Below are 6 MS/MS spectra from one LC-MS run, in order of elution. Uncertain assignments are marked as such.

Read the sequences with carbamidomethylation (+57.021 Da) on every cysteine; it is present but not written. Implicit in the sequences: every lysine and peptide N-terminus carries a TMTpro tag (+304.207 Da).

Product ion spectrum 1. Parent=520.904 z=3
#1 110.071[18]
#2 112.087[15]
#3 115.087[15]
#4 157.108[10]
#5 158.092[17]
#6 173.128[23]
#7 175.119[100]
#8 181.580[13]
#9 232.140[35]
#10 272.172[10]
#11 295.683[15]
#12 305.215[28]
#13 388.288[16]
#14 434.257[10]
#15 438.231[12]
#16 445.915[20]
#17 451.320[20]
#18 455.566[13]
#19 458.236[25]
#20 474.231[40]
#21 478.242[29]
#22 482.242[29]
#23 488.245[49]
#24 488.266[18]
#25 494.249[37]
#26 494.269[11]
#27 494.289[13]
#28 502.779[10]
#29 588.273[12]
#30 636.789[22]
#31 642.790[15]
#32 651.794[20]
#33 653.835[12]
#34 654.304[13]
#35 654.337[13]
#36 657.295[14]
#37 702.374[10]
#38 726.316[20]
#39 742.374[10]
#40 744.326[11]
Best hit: ERESS[Phospho]NPSDR
Posterior probability: 90%
Lower-ranked matches: ERES[Phospho]SNPSDR - 5%
Bonds covered: 5 of 9; From protein: RNA-binding motif protein, X-linked 2 (RBMX2, Q9Y388); Organism: Homo sapiens
Ion assignments (first sequence):
112.09,imm(R-17)
157.11,y1-18
158.09,y1-17
175.12,y1
295.68,b2(2+)
305.22,whole tag
434.26,b1
438.23,b5-98(2+)
474.23,y4
488.25,precursor-98(3+)
588.27,y5
657.30,y6-98
702.37,b3-17
744.33,y7-98

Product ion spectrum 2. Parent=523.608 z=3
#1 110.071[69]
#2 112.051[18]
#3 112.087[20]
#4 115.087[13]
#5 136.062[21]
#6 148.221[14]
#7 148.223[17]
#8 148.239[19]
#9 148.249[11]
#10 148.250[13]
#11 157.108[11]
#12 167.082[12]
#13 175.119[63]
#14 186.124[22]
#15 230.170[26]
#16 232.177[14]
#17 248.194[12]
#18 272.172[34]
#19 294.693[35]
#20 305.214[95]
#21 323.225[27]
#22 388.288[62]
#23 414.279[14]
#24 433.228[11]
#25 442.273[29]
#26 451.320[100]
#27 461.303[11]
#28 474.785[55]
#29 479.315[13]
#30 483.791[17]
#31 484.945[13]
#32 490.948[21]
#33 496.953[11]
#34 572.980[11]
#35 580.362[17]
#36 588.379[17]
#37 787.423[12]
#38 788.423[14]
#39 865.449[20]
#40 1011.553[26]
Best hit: HS[Phospho]SLGDHK
Posterior probability: 65%
Lower-ranked matches: HSS[Phospho]LGDHK - 20%
From protein: SLIT-ROBO Rho GTPase-activating protein 3 (SRGAP3, O43295); Organism: Homo sapiens
Ion assignments (first sequence):
110.07,imm(H)
294.69,y2(2+)
305.21,whole tag
414.28,a1
442.27,b1
451.32,y1
490.95,precursor-98(3+)
588.38,y2

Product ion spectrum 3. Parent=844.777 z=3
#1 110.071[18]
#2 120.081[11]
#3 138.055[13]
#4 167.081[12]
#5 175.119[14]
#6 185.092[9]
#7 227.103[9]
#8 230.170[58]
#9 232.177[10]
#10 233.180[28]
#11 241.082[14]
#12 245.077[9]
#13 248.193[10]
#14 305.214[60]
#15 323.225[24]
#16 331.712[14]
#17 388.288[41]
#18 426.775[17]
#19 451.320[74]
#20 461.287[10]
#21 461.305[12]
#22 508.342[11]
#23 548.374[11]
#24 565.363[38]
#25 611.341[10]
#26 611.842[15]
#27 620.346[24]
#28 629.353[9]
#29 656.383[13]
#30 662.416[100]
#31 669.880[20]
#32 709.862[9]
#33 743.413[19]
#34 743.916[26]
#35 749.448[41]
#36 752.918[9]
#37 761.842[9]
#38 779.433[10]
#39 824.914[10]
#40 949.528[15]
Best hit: KDS[Phospho]GSSSVFAESPGGK
Posterior probability: 65%
Lower-ranked matches: KDSGSSS[Phospho]VFAESPGGK - 15%; KDSGSS[Phospho]SVFAESPGGK - 10%; KDSGS[Phospho]SSVFAESPGGK - 5%
From protein: SRC kinase signaling inhibitor 1 (SRCIN1, Q9C0H9); Organism: Homo sapiens
Ion assignments (first sequence):
120.08,imm(F)
167.08,SP-18 internal
185.09,SP internal
305.21,whole tag
331.71,y4(2+)
426.78,b2(2+)
451.32,y1
461.29,b3-98(2+)
508.34,y2
565.36,y3
620.35,b7-98(2+)
662.42,y4
669.88,b8-98(2+)
709.86,b8-18(2+)
743.41,b9-98(2+)
743.92,b9-98(2+)+i
749.45,y5
949.53,y7

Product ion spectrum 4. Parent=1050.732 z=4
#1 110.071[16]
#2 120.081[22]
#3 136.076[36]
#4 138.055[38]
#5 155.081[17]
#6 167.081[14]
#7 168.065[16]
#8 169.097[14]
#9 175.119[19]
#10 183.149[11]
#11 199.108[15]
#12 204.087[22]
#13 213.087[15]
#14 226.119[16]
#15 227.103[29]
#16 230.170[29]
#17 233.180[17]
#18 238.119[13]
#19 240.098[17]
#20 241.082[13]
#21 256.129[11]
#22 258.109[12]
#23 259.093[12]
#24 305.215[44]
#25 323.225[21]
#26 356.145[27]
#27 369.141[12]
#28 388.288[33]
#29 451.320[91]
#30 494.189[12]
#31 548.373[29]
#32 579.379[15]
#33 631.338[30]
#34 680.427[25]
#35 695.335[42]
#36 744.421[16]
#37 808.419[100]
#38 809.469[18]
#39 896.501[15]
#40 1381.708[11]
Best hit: M[Oxidation]QDLPEESSLEYQQEYFVTT[Phospho]PGTETSETQK
Posterior probability: 30%
Lower-ranked matches: M[Oxidation]QDLPEES[Phospho]SLEYQQEYFVTTPGTETSETQK - 25%; M[Oxidation]QDLPEESS[Phospho]LEYQQEYFVTTPGTETSETQK - 20%; M[Oxidation]QDLPEESSLEYQQEYFVT[Phospho]TPGTETSETQK - 5%; other - 20%
Ion assignments (first sequence):
120.08,imm(F)
136.08,imm(Y)
238.12,PGT-18 internal
256.13,PGT internal
305.22,whole tag
356.15,PEE internal
451.32,y1
579.38,y2
631.34,b3-64
680.43,y3
695.34,b3
744.42,b4-64
808.42,b4
809.47,y4
896.50,y5
1381.71,y10

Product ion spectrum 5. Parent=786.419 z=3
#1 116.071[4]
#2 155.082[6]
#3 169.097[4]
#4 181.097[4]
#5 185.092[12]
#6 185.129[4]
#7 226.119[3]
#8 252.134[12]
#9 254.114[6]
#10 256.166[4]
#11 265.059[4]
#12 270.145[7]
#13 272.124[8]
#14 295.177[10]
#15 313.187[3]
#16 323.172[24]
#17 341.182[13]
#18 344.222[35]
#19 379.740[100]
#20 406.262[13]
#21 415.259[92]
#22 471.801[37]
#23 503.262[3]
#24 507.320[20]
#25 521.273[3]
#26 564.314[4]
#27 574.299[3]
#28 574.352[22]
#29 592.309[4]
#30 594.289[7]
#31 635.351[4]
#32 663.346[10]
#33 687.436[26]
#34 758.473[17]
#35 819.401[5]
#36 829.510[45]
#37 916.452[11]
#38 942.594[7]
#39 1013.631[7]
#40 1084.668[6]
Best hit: TPALAALAALGAPGPAPTAASS[Phospho]P
Posterior probability: 85%
Lower-ranked matches: TPALAALAALGAPGPAPTAAS[Phospho]SP - 5%
Bonds covered: 9 of 22; From protein: Zinc finger protein castor homolog 1 (CASZ1, Q86V15); Organism: Homo sapiens
Ion assignments (first sequence):
116.07,y1
185.09,y2-98
226.12,GAP internal
252.13,PGP internal
256.17,ALA internal
265.06,y2-18
270.15,APT internal
272.12,y3-98
313.19,AALG internal
323.17,APGP internal
341.18,APTA internal
406.26,b1
521.27,PGPAPT internal
574.35,b3
687.44,b4
758.47,b5
829.51,b6
942.59,b7
1013.63,b8
1084.67,b9

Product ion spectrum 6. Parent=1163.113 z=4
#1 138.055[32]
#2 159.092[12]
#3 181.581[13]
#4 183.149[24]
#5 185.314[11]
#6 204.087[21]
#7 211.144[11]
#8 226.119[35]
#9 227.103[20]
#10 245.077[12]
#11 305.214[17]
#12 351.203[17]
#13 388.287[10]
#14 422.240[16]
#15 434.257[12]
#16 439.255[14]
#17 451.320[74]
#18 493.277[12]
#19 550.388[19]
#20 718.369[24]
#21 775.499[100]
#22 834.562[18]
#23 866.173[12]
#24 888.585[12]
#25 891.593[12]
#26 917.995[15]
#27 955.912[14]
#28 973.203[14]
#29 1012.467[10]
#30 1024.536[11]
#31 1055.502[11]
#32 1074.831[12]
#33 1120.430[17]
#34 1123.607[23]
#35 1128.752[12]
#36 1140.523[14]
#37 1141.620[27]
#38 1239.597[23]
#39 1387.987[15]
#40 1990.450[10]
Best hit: EGASS[Phospho]PVQVPGPVAASTEALLQEAQCSGLSWVVALPQVK
Posterior probability: 45%
Lower-ranked matches: EGAS[Phospho]SPVQVPGPVAASTEALLQEAQCSGLSWVVALPQVK - 15%; other - 40%
Ion assignments (first sequence):
159.09,imm(W)
183.15,LP-28 internal
211.14,LP internal
226.12,PQ internal
305.21,whole tag
351.20,VPGP internal
422.24,PGPVA internal
434.26,b1
451.32,y1
493.28,PGPVAA internal
550.39,y2
718.37,b5-98
775.50,y4
888.59,y5
1012.47,b7
1140.52,b8
1141.62,b9-98
1239.60,b9

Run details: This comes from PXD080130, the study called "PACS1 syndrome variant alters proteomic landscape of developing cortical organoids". The origin of the sample is Homo sapiens. Experimental condition: material: cortical organoids. The sample was digested using trypsin. The mass spectrometer used was Orbitrap Fusion Lumos, with HCD as the fragmentation method.